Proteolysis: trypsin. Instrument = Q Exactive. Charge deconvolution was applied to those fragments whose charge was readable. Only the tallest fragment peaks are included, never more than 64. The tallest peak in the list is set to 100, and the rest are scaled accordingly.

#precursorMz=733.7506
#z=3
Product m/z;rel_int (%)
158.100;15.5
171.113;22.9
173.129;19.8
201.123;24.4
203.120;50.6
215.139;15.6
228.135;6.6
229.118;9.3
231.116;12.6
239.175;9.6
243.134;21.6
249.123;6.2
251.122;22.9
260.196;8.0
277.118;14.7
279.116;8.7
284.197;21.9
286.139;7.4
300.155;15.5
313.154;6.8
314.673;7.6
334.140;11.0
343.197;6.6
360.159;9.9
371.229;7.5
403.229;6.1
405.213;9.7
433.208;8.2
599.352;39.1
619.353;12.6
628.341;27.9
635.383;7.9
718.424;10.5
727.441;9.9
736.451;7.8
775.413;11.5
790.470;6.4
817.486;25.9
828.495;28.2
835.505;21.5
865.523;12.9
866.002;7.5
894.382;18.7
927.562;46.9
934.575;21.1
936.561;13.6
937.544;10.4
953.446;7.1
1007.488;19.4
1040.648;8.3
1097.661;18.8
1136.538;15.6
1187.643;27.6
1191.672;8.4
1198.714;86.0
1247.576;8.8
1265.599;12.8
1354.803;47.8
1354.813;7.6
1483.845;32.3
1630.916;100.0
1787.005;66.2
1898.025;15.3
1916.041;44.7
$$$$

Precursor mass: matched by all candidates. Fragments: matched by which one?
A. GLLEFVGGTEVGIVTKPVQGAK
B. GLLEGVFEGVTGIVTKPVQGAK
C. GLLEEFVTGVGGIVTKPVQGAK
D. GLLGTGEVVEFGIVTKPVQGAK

GLLEGVFEGVTGIVTKPVQGAK, option B.

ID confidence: confident, 99%
Marked peaks:
m/z 1630.916: y16+
m/z 1198.714: y12+
m/z 1787.005: y18+
m/z 1354.803: y14+
m/z 927.562: y9+
m/z 1916.041: y19+
m/z 599.352: y6+
m/z 1483.845: y15+
m/z 828.495: y8+
m/z 201.123: y2-NH3+
m/z 171.113: b2+
m/z 284.197: b3+
m/z 243.134: int LE
m/z 1097.661: y11+
m/z 215.139: int LE-CO
m/z 300.155: int LEG
m/z 1898.025: y19-H2O+
m/z 277.118: int FE
m/z 334.140: int FEG
m/z 727.441: y7+
m/z 1040.648: y10+
m/z 433.208: int EGVF
m/z 371.229: int VTGI
m/z 286.139: int EGV
m/z 228.135: int VQ
m/z 249.123: int FE-CO
m/z 403.229: y4+